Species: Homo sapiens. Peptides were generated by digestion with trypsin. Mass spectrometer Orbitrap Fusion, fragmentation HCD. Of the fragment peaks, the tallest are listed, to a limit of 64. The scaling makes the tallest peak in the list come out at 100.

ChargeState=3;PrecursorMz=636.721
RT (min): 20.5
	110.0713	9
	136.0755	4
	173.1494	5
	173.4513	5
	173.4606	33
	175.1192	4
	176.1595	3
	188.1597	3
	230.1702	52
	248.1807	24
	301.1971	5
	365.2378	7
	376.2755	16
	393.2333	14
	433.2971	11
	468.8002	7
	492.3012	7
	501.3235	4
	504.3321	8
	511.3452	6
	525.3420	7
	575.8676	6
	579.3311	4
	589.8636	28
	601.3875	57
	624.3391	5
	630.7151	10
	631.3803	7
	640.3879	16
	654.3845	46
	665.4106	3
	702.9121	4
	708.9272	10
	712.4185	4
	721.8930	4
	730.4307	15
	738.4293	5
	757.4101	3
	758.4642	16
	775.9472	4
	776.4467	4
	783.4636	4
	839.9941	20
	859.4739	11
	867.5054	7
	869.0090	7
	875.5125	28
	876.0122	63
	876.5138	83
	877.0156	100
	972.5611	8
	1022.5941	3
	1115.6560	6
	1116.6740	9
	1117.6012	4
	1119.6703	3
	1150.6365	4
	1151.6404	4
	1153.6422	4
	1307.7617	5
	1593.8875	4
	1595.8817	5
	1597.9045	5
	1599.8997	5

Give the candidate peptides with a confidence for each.
(tmt)-YVSK(tmt)LEEPAGK(tmt) (near certain, 99%)

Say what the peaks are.
136.0755: imm(Y), 230.1702: intact tag, 301.1971: y4++, 365.2378: a1, 376.2755: y1, 393.2333: b1, 433.2971: y2, 468.8002: b4++, 492.3012: b2, 504.3321: y3, 525.3420: b5++, 579.3311: b3, 589.8636: b6++, 601.3875: y4, 630.7151: prec-H2O+++, 654.3845: b7++, 665.4106: y8++, 702.9121: b8++, 708.9272: y9++, 712.4185: y5-H2O, 730.4307: y5, 738.4293: b9++, 758.4642: y10++, 859.4739: y6, 972.5611: y7, 1307.7617: b7

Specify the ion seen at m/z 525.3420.
m/z 525.3420: b5++, the first 5 residues (YVSKL), charge 2+.

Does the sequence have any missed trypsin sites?
1 left uncut: after K4.

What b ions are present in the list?
b1, b2, b3, b4, b5, b6, b7, b8 and b9.

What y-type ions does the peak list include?
y1, y2, y3, y4, y5, y6, y7, y8, y9 and y10.